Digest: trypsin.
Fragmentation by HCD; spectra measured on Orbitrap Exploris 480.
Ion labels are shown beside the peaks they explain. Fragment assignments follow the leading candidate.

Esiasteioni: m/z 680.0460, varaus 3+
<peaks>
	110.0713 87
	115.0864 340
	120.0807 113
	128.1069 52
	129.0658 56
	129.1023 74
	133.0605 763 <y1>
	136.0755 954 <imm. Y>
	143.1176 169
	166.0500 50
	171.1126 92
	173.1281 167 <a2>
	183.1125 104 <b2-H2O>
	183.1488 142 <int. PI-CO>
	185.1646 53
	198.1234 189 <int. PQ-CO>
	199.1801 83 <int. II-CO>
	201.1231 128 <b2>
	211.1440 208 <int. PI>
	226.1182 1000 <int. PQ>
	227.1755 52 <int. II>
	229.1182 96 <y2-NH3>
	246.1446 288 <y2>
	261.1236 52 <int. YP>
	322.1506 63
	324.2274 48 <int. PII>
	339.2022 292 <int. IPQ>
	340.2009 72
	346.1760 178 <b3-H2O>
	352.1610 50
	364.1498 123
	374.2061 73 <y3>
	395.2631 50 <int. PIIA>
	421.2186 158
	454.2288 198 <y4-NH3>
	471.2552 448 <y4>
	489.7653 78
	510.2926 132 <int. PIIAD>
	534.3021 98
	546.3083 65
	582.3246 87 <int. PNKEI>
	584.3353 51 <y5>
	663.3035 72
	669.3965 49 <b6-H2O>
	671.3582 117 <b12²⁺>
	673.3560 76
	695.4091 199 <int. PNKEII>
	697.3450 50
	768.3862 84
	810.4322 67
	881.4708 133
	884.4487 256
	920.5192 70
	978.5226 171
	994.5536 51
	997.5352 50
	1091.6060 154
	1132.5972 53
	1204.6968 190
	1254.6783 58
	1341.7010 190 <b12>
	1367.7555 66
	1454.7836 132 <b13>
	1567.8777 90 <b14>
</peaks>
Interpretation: VTYPIIADPNKEIIPQLN, probability 90%
Elemental formula: C94H152N22O28
Monoisotopic mass: 2037.1146 Da
Backbone bonds with an ion: 7 of 17
Measured neutral mass: 2037.116 Da
Specificity: one end was not made by the enzyme
Order not fixed by the main ion series: V1-T2, Y3-E12